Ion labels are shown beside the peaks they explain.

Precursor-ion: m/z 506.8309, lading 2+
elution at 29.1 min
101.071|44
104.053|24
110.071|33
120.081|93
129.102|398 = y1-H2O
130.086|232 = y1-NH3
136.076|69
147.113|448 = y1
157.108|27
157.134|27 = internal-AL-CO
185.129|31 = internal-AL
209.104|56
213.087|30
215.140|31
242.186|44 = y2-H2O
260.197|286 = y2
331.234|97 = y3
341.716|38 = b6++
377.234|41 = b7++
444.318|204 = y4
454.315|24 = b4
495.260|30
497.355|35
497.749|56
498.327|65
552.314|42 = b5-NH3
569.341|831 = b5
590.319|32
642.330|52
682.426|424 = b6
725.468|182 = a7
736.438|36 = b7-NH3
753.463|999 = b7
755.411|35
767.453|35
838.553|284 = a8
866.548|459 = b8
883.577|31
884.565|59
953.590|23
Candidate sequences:
  RALLDIALK (confidence 0.99)
Molecular formula: C46H85N13O12 | Theoretical neutral mass: 1011.6441 Da | Matched intensity: 86% | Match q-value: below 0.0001 | Protein: Chromosome segregation protein (Celly_2408, F0RHF9) | Location: 439-447 | Taxon: Cellulophaga lytica | Order taken from the database: R1-L4

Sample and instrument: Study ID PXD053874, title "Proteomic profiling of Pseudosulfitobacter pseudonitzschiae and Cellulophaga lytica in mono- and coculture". Species listed for the study: Cellulophaga lytica and Pseudosulfitobacter pseudonitzschiae. Conditions of this sample: material: cells from agar colonies; medium: RMAR agar (1.2% agar). The protein sample was treated with trypsin for digestion. The measurements used Orbitrap Exploris 480 as the mass spectrometer and HCD for fragmentation.